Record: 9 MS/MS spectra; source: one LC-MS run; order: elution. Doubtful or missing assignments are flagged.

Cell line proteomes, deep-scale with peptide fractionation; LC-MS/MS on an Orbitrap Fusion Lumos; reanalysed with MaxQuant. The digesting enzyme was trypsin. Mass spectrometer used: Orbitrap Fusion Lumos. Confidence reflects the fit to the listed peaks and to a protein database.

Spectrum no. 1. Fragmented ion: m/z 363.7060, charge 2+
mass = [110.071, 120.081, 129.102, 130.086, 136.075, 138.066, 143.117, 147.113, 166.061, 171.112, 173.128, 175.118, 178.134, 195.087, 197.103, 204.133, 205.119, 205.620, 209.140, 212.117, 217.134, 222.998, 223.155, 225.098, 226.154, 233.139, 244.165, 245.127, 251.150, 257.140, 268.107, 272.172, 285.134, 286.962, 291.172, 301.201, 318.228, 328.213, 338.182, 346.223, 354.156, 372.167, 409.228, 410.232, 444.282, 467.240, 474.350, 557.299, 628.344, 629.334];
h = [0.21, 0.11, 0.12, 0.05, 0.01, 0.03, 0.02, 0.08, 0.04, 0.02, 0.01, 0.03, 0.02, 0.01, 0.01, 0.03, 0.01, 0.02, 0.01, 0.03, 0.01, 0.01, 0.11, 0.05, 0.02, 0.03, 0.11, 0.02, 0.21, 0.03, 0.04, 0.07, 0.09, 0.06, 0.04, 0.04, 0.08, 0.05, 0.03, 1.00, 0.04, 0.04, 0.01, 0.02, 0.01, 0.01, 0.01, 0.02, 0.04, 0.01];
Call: no reliable match

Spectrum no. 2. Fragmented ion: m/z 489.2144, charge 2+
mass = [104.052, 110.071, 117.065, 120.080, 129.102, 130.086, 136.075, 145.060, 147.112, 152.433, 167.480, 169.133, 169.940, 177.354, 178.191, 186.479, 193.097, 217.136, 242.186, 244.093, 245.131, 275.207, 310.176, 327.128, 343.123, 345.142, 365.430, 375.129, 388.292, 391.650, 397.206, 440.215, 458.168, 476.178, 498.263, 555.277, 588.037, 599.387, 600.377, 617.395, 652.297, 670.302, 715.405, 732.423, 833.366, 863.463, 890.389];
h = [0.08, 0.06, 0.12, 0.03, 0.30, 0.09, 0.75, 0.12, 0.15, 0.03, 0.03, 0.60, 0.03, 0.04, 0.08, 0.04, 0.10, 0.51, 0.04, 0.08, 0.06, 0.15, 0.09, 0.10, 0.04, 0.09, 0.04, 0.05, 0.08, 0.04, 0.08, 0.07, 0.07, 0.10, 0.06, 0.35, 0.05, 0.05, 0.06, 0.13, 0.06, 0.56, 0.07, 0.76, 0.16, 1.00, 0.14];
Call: unassigned

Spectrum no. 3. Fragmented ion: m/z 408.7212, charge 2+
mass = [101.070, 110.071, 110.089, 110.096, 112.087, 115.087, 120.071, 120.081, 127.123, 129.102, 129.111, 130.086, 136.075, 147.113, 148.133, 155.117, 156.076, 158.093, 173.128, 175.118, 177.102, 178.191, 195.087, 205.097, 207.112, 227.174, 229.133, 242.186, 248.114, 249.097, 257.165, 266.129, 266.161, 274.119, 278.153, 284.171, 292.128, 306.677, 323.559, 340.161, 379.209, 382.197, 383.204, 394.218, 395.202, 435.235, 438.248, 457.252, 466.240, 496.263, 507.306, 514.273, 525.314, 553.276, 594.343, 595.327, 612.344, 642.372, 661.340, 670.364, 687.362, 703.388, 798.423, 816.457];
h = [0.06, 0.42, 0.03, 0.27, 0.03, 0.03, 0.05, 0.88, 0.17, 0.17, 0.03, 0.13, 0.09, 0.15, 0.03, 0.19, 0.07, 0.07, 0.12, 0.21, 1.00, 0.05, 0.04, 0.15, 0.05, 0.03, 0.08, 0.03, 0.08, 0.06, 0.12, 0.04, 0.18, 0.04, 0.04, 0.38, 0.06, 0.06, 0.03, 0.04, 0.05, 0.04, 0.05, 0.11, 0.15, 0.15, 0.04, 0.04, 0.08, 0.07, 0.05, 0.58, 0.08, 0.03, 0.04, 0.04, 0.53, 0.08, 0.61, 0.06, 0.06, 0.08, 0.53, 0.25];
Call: GFSLQHK
Confidence: 60%
Identified fragments: 101.070 Q immonium | 110.071 H immonium | 120.081 F immonium | 129.102 y1-H2O | 130.086 y1-NH3 | 147.113 y1 | 177.102 a2 | 205.097 b2 | 266.161 y2-H2O | 274.119 b3-H2O | 284.171 y2 | 292.128 b3 | 306.677 y5++ | 379.209 int LQH | 394.218 y3-H2O | 395.202 y3-NH3 | 466.240 int SLQH | 507.306 y4-H2O | 525.314 y4 | 612.344 y5

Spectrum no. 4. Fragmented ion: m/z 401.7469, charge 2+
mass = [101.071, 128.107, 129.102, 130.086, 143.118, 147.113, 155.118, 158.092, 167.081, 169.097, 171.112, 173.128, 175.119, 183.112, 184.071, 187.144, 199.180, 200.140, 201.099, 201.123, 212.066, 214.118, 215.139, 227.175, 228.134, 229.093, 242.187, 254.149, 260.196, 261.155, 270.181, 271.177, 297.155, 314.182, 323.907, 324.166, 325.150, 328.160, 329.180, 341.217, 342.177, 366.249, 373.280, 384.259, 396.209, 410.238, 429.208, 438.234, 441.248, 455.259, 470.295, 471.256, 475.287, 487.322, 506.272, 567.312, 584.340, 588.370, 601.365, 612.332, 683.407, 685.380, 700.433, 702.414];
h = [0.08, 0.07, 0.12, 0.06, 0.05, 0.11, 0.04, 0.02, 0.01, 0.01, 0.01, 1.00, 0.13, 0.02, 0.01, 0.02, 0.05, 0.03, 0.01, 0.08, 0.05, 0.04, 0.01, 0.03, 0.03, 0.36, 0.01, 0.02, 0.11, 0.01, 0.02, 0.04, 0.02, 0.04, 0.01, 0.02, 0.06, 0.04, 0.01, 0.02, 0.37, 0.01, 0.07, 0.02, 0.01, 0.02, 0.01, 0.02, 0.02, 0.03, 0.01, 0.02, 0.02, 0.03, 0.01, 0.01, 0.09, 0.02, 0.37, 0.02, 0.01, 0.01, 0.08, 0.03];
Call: no reliable match
Part of the spectrum fits: TVNNLLK (2+), giving 147.113 y1 | 201.123 b2 | 260.196 y2 | 373.280 y3 | 429.208 b4 | 487.322 y4 | 601.365 y5 | 700.433 y6

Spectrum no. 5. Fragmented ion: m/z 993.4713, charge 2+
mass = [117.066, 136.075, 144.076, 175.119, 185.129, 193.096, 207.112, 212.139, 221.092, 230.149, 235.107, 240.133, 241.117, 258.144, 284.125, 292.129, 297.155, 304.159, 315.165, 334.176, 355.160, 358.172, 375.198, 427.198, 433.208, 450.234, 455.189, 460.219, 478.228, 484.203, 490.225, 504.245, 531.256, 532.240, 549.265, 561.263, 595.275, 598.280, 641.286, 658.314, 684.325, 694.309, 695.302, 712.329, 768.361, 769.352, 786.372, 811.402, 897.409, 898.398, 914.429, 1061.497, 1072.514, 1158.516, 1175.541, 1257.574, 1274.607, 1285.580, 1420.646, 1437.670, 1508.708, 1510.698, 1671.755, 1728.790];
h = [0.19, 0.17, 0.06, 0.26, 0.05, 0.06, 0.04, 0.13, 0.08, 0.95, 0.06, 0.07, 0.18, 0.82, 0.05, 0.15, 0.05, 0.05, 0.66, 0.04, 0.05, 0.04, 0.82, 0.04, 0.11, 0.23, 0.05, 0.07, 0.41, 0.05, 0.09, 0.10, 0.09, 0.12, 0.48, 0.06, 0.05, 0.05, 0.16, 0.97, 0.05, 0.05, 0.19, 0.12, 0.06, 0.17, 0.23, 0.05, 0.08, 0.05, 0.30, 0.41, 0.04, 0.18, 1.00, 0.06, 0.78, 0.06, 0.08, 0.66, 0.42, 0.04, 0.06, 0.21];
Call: none found

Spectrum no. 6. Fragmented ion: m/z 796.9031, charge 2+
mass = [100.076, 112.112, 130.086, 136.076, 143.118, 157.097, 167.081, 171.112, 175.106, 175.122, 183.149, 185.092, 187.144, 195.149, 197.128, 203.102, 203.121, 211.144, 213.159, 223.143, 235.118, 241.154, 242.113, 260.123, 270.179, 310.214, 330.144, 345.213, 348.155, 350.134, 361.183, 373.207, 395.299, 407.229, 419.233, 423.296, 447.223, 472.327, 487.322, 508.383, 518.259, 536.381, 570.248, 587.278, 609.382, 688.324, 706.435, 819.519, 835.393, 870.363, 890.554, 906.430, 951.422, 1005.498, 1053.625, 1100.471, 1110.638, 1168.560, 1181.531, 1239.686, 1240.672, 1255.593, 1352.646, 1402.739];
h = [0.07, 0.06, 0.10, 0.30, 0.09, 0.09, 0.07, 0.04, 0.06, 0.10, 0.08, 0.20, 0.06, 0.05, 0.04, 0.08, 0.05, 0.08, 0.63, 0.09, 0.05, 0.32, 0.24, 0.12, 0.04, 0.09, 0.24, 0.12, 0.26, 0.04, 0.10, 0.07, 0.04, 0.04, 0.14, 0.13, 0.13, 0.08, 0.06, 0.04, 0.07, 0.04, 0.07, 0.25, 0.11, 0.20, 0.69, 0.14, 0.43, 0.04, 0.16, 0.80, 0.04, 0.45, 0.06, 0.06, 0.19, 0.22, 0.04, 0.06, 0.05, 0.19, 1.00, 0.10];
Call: unidentified

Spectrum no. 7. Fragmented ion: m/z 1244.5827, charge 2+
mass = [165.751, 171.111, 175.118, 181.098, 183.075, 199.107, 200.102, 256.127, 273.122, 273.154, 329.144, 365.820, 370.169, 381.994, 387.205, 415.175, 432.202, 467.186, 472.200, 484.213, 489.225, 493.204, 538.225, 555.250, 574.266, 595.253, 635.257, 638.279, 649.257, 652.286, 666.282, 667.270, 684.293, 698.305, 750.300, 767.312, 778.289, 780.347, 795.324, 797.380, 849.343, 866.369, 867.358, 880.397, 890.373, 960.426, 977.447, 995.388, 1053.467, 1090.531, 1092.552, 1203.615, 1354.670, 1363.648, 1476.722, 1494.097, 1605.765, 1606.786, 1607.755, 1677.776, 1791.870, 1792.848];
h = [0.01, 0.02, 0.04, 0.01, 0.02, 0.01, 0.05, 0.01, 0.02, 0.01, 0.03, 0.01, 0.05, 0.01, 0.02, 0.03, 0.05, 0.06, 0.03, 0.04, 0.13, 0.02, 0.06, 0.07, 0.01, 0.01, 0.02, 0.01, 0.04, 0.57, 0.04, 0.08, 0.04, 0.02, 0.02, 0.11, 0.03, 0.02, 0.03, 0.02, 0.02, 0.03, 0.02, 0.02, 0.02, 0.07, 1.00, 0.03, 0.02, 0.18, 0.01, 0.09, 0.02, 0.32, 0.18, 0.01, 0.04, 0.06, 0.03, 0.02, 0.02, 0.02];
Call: unidentified

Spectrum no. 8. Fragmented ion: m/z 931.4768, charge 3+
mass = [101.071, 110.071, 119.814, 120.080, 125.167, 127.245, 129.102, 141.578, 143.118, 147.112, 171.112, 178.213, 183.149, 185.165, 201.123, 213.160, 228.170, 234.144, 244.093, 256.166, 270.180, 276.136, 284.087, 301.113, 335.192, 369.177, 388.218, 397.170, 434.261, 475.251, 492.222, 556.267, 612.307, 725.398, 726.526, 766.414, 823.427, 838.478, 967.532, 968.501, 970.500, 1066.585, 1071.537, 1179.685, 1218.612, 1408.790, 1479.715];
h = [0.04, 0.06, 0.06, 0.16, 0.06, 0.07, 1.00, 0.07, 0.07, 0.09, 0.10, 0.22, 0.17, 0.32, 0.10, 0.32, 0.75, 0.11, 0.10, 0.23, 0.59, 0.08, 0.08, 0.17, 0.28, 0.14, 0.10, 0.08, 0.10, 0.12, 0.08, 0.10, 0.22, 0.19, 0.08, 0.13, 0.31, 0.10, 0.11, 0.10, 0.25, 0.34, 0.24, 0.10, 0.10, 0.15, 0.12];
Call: unidentified
Part of the spectrum fits: VLGLSSSFTFGGFQVTSK (2+), giving 147.112 y1 | 213.160 b2 | 234.144 y2 | 270.180 b3 | 335.192 y3 | 434.261 y4 | 766.414 y7 | 823.427 y8 | 970.500 y9 | 1218.612 y11 | 1479.715 y14

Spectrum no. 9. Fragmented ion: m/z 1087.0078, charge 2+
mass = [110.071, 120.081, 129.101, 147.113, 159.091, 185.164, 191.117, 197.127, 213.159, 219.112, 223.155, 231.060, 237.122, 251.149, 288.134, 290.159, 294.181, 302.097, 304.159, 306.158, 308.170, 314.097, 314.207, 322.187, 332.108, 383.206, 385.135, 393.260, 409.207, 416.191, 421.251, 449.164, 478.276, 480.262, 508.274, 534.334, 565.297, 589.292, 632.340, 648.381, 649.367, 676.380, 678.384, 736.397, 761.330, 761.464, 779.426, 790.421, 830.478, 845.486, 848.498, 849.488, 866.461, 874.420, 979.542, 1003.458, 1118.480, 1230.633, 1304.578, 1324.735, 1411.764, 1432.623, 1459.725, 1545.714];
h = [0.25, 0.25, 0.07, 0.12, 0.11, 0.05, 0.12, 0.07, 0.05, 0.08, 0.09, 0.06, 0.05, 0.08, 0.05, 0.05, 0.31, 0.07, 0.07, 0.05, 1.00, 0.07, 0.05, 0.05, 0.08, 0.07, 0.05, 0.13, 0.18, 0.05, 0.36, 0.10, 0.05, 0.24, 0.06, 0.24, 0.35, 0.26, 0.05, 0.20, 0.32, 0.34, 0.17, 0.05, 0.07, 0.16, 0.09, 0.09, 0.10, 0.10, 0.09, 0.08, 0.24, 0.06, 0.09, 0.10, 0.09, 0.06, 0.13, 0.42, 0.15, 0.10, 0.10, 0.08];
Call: unidentified